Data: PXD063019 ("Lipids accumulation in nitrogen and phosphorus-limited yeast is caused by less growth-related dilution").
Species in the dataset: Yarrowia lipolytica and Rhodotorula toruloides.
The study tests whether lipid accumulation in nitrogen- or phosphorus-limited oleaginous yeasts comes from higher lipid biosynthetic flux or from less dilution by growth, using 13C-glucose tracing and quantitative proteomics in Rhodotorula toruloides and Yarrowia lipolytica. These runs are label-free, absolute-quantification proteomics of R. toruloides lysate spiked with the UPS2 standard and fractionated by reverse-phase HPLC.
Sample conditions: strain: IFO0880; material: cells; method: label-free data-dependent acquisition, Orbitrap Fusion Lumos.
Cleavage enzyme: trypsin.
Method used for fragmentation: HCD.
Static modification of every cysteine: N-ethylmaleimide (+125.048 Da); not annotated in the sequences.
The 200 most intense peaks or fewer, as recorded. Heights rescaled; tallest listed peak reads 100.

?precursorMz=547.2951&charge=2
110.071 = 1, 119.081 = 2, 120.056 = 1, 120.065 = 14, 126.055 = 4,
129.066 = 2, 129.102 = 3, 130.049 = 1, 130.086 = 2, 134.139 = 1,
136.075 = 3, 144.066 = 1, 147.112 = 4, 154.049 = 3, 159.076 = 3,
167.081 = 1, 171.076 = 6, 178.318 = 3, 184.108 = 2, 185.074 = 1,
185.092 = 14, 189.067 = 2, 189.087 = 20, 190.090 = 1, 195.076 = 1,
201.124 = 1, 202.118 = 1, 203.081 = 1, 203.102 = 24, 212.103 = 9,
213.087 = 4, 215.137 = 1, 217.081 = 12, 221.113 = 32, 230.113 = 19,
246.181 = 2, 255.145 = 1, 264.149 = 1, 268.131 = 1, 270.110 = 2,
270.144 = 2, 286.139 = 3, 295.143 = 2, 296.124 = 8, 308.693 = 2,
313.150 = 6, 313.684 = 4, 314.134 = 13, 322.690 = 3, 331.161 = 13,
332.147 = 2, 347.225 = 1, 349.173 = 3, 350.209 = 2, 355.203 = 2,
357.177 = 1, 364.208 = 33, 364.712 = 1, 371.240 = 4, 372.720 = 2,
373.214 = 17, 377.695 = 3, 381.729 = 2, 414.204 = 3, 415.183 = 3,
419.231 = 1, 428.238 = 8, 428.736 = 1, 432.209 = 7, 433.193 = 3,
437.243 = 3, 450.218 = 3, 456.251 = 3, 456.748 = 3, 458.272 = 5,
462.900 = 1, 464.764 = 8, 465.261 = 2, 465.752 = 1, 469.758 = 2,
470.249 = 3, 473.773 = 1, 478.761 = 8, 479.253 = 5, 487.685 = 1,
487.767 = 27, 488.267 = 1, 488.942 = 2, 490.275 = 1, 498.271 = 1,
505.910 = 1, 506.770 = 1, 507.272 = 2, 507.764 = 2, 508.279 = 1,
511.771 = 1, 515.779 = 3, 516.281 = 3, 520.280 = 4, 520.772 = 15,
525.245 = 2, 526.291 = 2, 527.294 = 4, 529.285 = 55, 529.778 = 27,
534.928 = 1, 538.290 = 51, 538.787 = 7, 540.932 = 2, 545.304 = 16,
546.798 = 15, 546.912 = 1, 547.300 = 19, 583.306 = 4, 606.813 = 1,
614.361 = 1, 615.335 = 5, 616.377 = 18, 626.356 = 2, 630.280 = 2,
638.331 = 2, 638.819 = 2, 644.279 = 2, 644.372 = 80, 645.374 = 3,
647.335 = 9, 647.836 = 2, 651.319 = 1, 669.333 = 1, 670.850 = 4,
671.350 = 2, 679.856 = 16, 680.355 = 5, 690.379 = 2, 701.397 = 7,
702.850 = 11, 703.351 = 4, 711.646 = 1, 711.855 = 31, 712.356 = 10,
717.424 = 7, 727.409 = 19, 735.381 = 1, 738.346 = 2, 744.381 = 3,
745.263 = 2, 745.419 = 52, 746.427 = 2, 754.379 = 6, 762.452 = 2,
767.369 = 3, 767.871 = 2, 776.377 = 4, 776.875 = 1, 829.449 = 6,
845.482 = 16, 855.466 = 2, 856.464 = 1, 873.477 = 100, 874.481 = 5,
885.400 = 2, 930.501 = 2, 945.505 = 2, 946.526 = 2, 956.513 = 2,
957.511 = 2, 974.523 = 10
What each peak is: {"120.065": "y1", "221.113": "y2", "349.173": "y3", "450.218": "y4", "371.240": "b3", "458.272": "b4", "545.304": "b5", "644.372": "b6", "322.690": "b6²⁺", "745.419": "b7", "373.214": "b7²⁺", "873.477": "b8", "437.243": "b8²⁺", "974.523": "b9", "487.767": "b9²⁺", "203.102": "y2-H2O", "331.161": "y3-H2O", "332.147": "y3-NH3", "432.209": "y4-H2O", "433.193": "y4-NH3", "527.294": "b5-H2O", "264.149": "b5-H2O²⁺", "626.356": "b6-H2O", "313.684": "b6-H2O²⁺", "727.409": "b7-H2O", "364.208": "b7-H2O²⁺", "855.466": "b8-H2O", "428.238": "b8-H2O²⁺", "956.513": "b9-H2O", "478.761": "b9-H2O²⁺", "479.253": "b9-NH3²⁺", "616.377": "a6", "717.424": "a7", "845.482": "a8", "946.526": "a9", "538.290": "parent-H2O²⁺", "547.300": "parent²⁺", "201.124": "int. LS", "202.118": "int. TQ-CO", "212.103": "int. TQ-H2O", "215.137": "int. TL", "230.113": "int. TQ", "364.712": "b7-H2O²⁺ 13C", "428.736": "b8-H2O²⁺ 13C", "488.267": "b9²⁺ 13C", "538.787": "parent-H2O²⁺ 13C", "645.374": "b6 13C", "746.427": "b7 13C", "856.464": "b8-H2O 13C", "874.481": "b8 13C", "957.511": "b9-H2O 13C"}
Interpretation: RTLSSVTQTT
Estimated confidence: confident, 99%
Calculated mass: 1092.5775 Da | Mass error: -1.7 ppm | Bond coverage: 7 of 9 | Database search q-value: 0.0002 | Peptide ends: one end was not made by the enzyme | Residues whose order the peaks leave open: R1-L3